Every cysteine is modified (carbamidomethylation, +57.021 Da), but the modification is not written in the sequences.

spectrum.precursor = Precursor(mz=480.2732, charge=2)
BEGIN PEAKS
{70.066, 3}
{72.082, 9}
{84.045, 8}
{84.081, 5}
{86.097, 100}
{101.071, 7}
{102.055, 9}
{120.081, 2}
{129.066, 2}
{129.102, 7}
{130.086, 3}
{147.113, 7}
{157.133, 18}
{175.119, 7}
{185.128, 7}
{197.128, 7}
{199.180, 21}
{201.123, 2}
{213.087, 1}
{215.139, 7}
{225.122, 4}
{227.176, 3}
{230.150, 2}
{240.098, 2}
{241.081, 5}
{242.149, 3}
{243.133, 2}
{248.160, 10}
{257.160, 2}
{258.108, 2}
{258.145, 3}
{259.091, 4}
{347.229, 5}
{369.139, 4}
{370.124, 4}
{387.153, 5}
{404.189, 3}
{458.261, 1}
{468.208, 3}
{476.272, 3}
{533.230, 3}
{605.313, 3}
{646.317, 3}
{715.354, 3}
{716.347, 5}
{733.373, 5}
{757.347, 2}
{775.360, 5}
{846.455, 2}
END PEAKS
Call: LLQEEVTK (confidence 99%)
Calculated monoisotopic mass: 958.5335 Da; Mass error: -1.7 ppm; Matched intensity: 74%; Cleavages seen: 7 of 7; Protein match: Periostin (POSTN, Q15063); Organism: Homo sapiens; Stretches of unproven order: none
Peak labels: 72.082 is immonium V, 84.045 is immonium E-18, 84.081 is immonium K-17, 86.097 is immonium L/I, 101.071 is immonium Q, 102.055 is immonium E, 129.102 is y1-18, 130.086 is y1-17, 147.113 is y1, 199.180 is a2, 201.123 is internal VT, 227.176 is b2, 230.150 is y2-18, 240.098 is internal QE-18, 241.081 is internal EE-18, 242.149 is internal LQ, 248.160 is y2, 258.108 is internal QE, 259.091 is internal EE, 347.229 is y3, 369.139 is internal QEE-18, 387.153 is internal QEE, 458.261 is y4-18, 476.272 is y4, 605.313 is y5, 715.354 is y6-18, 716.347 is y6-17, 733.373 is y6, 846.455 is y7

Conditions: Species: Homo sapiens. Enzyme used for proteolysis: trypsin. The measurements were made on LTQ Orbitrap Velos.